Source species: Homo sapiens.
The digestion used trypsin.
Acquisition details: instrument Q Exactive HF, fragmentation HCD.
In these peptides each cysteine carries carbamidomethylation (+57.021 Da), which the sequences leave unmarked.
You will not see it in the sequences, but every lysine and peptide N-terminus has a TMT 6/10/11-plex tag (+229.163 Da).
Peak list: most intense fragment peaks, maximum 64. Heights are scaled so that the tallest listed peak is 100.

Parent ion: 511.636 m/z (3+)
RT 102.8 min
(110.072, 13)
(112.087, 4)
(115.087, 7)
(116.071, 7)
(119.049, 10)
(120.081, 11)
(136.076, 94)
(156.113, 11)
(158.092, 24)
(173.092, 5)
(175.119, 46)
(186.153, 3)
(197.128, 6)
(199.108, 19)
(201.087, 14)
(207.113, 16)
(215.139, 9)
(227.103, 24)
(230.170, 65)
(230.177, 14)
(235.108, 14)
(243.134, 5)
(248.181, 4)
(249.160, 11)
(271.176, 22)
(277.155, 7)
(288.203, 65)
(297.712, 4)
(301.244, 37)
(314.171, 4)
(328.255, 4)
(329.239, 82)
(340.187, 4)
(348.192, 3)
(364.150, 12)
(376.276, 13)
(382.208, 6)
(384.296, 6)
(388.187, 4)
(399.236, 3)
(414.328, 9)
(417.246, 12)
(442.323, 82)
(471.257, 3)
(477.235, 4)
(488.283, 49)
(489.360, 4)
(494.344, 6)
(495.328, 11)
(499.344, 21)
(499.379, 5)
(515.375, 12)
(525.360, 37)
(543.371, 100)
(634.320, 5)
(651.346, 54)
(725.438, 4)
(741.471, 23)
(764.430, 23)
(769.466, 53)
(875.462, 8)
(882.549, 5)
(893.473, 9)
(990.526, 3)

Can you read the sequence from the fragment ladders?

With a charge of 3+, the precursor at m/z 511.636 amounts to 1531.886 Da as a neutral molecule.

y series, C-terminal residue first, counted from water plus a proton (19.018):
y1 175.119: +156.101 = R
y2 288.203: +113.084 = L/I
y3 417.246: +129.043 = E
y4 488.283: +71.037 = A
y5 651.346: +163.063 = Y
y6 764.430: +113.084 = L/I
y7 893.473: +129.043 = E
y8 990.526: +97.053 = P
MH+ minus the last y ion: 542.37 = a stretch that the mass alone does not identify

b-ion series, N-terminus onward, starting at 1.007 (a proton):
b1 329.239: +328.232 = V with the terminal +229.16
b2 442.323: +113.084 = L/I
b3 543.371: +101.048 = T
b5 769.466: +226.095 = a gap (could be E + P, in either order)
b6 882.549: +113.083 = L/I

Match: VLTPELYAELR, calculated mass 1531.881 Da. The mass differences alone cannot distinguish L from I.

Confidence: 0.99
Annotation: immonium R-NH3 at 112.087, immonium Y at 136.076, y1-NH3 at 158.092, internal-AE-CO at 173.092, y1 at 175.119, internal-LT-H2O at 197.128, internal-TP at 199.108, internal-AE at 201.087, internal-YA-CO at 207.113, internal-LT at 215.139, internal-PE at 227.103, tag ion at 230.170, internal-YA at 235.108, internal-EL at 243.134, internal-LY-CO at 249.160, y2-NH3 at 271.176, internal-LY at 277.155, y2 at 288.203, a1 at 301.244, internal-AEL at 314.171, b1 at 329.239, internal-PEL at 340.187, internal-LYA at 348.192, internal-YAE at 364.150, y3-H2O at 399.236, a2 at 414.328, y3 at 417.246, b2 at 442.323, y4-NH3 at 471.257, internal-ELYA at 477.235, y4 at 488.283, a3 at 515.375, b3-H2O at 525.360, b3 at 543.371, y5-NH3 at 634.320, y5 at 651.346, a5 at 741.471, y6 at 764.430, b5 at 769.466, y7-H2O at 875.462, b6 at 882.549, y7 at 893.473, y8 at 990.526